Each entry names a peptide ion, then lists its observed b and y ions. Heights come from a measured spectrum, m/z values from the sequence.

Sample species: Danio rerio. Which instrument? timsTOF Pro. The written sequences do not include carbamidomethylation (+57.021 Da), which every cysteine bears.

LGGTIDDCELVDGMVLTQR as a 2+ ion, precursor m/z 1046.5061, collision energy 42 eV
ion 228.134: 100 b3, ion 303.178: 47 y2, ion 329.182: 43 b4, ion 404.225: 90 y3, ion 442.266: 47 b5, ion 517.309: 46 y4, ion 557.293: 40 b6, ion 616.378: 11 y5,
ion 672.320: 23 b7, ion 747.418: 28 y6, ion 804.440: 81 y7, ion 832.351: 10 b8, ion 919.467: 39 y8, ion 961.393: 18 b9, ion 1018.535: 45 y9, ion 1074.477: 81 b10,
ion 1131.619: 23 y10, ion 1173.546: 36 b11, ion 1260.662: 10 y11, ion 1688.787: 12 b16

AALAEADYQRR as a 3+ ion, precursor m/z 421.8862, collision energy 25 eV
ion 311.675: 30 y4++, ion 369.188: 25 y5++, ion 404.707: 38 y6++, ion 469.228: 100 y7++, ion 504.746: 36 y8++, ion 561.289: 38 y9++, ion 596.807: 13 y10++, ion 622.342: 28 y4,
ion 642.309: 21 b7

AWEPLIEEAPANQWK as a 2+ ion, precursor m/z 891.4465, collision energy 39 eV
ion 258.124: 56 b2, ion 333.192: 73 y2, ion 387.166: 61 b3, ion 461.251: 20 y3, ion 484.219: 81 b4, ion 575.294: 86 y4, ion 597.303: 22 b5, ion 646.331: 100 y5,
ion 710.387: 93 b6, ion 743.383: 32 y6, ion 814.421: 24 y7, ion 839.430: 41 b7, ion 943.463: 46 y8, ion 968.472: 36 b8, ion 1039.510: 78 b9, ion 1072.506: 86 y9,
ion 1185.590: 17 y10, ion 1298.674: 95 y11, ion 1395.727: 17 y12

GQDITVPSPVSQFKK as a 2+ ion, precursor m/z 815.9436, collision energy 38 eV
ion 275.208: 17 y2, ion 301.114: 100 b3, ion 414.198: 36 b4, ion 422.276: 4 y3, ion 515.246: 23 b5, ion 614.314: 34 b6, ion 637.367: 15 y5, ion 711.367: 9 b7,
ion 798.399: 4 b8, ion 833.488: 29 y7, ion 895.452: 29 b9, ion 920.520: 18 y8, ion 994.520: 5 b10, ion 1017.573: 75 y9, ion 1116.641: 7 y10, ion 1217.689: 23 y11,
ion 1445.800: 12 y13

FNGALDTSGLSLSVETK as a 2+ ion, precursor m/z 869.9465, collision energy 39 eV
ion 248.160: 56 y2, ion 262.119: 48 b2, ion 319.140: 72 b3, ion 377.203: 33 y3, ion 390.177: 61 b4, ion 476.271: 72 y4, ion 503.261: 18 b5, ion 563.304: 100 y5,
ion 618.288: 22 b6, ion 676.388: 83 y6, ion 719.336: 29 b7, ion 763.420: 56 y7, ion 806.368: 14 b8, ion 876.504: 43 y8, ion 933.525: 9 y9, ion 1020.557: 9 y10,
ion 1063.505: 28 b11, ion 1121.605: 9 y11, ion 1176.589: 37 b12, ion 1236.632: 21 y12, ion 1349.716: 20 y13, ion 1420.753: 49 y14

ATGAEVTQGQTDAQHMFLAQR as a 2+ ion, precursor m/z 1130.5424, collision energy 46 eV
ion 301.151: 75 b4, ion 303.178: 15 y2, ion 374.215: 41 y3, ion 430.193: 52 b5, ion 487.299: 100 y4, ion 529.262: 42 b6, ion 630.309: 29 b7, ion 634.367: 44 y5,
ion 758.368: 14 b8, ion 765.408: 30 y6, ion 902.466: 63 y7, ion 1030.525: 53 y8, ion 1044.496: 27 b11

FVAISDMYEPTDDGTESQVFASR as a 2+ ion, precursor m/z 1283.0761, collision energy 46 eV
ion 247.144: 34 b2, ion 262.151: 52 y2, ion 318.181: 33 b3, ion 333.188: 100 y3, ion 431.265: 15 b4, ion 480.257: 94 y4, ion 518.297: 27 b5, ion 579.325: 36 y5,
ion 633.324: 53 b6, ion 707.383: 15 y6, ion 764.365: 13 b7, ion 794.416: 38 y7, ion 927.428: 22 b8, ion 1024.506: 64 y9, ion 1056.471: 72 b9, ion 1081.527: 13 y10,
ion 1153.523: 13 b10, ion 1311.581: 10 y12, ion 1369.598: 10 b12, ion 1509.682: 12 y14, ion 1638.724: 10 y15

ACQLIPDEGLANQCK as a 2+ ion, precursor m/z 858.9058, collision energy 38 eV
ion 360.134: 100 b3, ion 473.218: 59 b4, ion 549.245: 26 y4, ion 586.302: 10 b5, ion 620.282: 24 y5, ion 790.388: 22 y7, ion 919.430: 15 y8, ion 1034.457: 60 y9,
ion 1131.510: 39 y10, ion 1357.678: 23 y12

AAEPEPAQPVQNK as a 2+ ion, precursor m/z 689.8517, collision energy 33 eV
ion 261.156: 38 y2, ion 272.124: 89 b3, ion 369.177: 62 b4, ion 389.214: 55 y3, ion 488.283: 47 y4, ion 498.219: 46 b5, ion 585.336: 100 y5, ion 595.272: 27 b6,
ion 666.309: 11 b7, ion 713.394: 47 y6, ion 784.431: 40 y7, ion 794.368: 25 b8, ion 881.484: 43 y8, ion 1010.527: 43 y9, ion 1107.579: 10 y10

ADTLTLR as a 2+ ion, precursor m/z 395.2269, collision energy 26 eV
ion 288.119: 44 b3, ion 288.203: 11 y2, ion 389.251: 49 y3, ion 502.335: 95 y4, ion 603.382: 100 y5, ion 615.335: 41 b6, ion 718.409: 27 y6

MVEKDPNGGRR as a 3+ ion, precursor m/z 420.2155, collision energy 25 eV
ion 231.116: 1 b2, ion 280.157: 5 y5++, ion 328.683: 100 y6++, ion 331.220: 5 y2, ion 360.159: 5 b3, ion 386.196: 12 y7++, ion 388.242: 1 y3, ion 436.203: 7 b8++,
ion 445.263: 13 y4, ion 450.244: 14 y8++, ion 488.254: 3 b4, ion 514.765: 56 y9++, ion 559.306: 6 y5, ion 564.299: 16 y10++, ion 603.281: 1 b5, ion 656.359: 19 y6,
ion 771.386: 5 y7, ion 899.481: 3 y8

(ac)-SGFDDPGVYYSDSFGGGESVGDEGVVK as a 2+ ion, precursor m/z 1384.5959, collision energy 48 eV
ion 246.181: 57 y2, ion 334.140: 35 b3, ion 345.250: 42 y3, ion 402.271: 66 y4, ion 449.167: 35 b4, ion 531.314: 21 y5, ion 564.194: 29 b5, ion 646.341: 17 y6,
ion 661.246: 60 b6, ion 703.362: 100 y7, ion 718.268: 82 b7, ion 802.430: 69 y8, ion 817.336: 37 b8, ion 889.463: 66 y9, ion 980.400: 24 b9, ion 1018.505: 22 y10,
ion 1075.527: 9 y11, ion 1132.548: 42 y12, ion 1143.463: 23 b10, ion 1189.570: 48 y13, ion 1336.638: 10 y14, ion 1432.554: 31 b13, ion 1538.697: 23 y16

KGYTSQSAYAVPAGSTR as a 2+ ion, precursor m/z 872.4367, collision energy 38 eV
ion 276.167: 36 y2, ion 349.187: 28 b3, ion 363.199: 34 y3, ion 420.220: 36 y4, ion 450.235: 15 b4, ion 491.257: 21 y5, ion 537.267: 31 b5, ion 588.310: 100 y6,
ion 665.325: 64 b6, ion 687.378: 50 y7, ion 752.357: 20 b7, ion 758.416: 40 y8, ion 823.394: 22 b8, ion 921.479: 7 y9, ion 986.458: 21 b9, ion 992.516: 6 y10,
ion 1057.495: 18 b10, ion 1079.548: 12 y11, ion 1156.563: 23 b11, ion 1207.607: 5 y12, ion 1294.639: 23 y13, ion 1395.686: 14 y14

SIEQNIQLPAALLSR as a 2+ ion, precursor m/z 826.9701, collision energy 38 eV
ion 330.166: 66 b3, ion 375.235: 30 y3, ion 458.225: 56 b4, ion 488.319: 27 y4, ion 559.356: 96 y5, ion 572.267: 59 b5, ion 630.393: 63 y6, ion 685.352: 74 b6,
ion 727.446: 77 y7, ion 813.410: 26 b7, ion 840.530: 67 y8, ion 926.494: 46 b8, ion 968.589: 100 y9, ion 1081.673: 14 y10, ion 1195.716: 14 y11, ion 1323.774: 59 y12